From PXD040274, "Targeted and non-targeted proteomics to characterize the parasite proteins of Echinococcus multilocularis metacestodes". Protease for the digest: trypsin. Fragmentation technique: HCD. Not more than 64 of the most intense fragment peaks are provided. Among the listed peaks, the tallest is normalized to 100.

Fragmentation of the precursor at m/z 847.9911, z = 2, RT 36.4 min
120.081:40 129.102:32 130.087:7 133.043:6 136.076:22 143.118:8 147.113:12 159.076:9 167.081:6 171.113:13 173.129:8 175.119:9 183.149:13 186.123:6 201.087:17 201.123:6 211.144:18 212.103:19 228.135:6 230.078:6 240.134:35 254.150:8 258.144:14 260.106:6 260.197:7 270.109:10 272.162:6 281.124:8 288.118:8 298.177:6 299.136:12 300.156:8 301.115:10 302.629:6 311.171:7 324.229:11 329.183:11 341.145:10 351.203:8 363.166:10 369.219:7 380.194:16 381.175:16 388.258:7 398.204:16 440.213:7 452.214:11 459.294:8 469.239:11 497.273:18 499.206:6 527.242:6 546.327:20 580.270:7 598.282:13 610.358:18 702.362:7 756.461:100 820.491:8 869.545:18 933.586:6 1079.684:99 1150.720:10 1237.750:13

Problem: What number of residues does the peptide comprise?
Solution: A total of 17 residues.

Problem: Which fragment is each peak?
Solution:
m/z 147.113: y1+
m/z 260.197: y2+
m/z 388.258: y3+
m/z 459.294: y4+
m/z 546.327: y5+
m/z 756.461: y7+
m/z 869.545: y8+
m/z 1079.684: y10+
m/z 1150.720: y11+
m/z 1237.750: y12+
m/z 159.076: b2+
m/z 258.144: b3+
m/z 329.183: b4+
m/z 129.102: y1-H2O+
m/z 130.087: y1-NH3+
m/z 240.134: b3-H2O+
m/z 311.171: b4-H2O+
m/z 440.213: b5-H2O+
m/z 527.242: b6-H2O+
m/z 598.282: b7-H2O+
m/z 143.118: int VA-CO
m/z 171.113: int VA
m/z 173.129: int TV-CO
m/z 183.149: int PI-CO
m/z 201.087: int AE
m/z 201.123: int TV
m/z 211.144: int PI
m/z 254.150: int TVA-H2O
m/z 270.109: int AES-H2O
m/z 272.162: int TVA
m/z 288.118: int AES
m/z 298.177: int PIS
m/z 300.156: int VAE
m/z 324.229: int PII
m/z 497.273: int PISAQ
m/z 610.358: int PISAQL

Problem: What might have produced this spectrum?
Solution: GTVAESAPIIPISAQLK
Confidence: 99%

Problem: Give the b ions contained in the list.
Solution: b2, b3 and b4.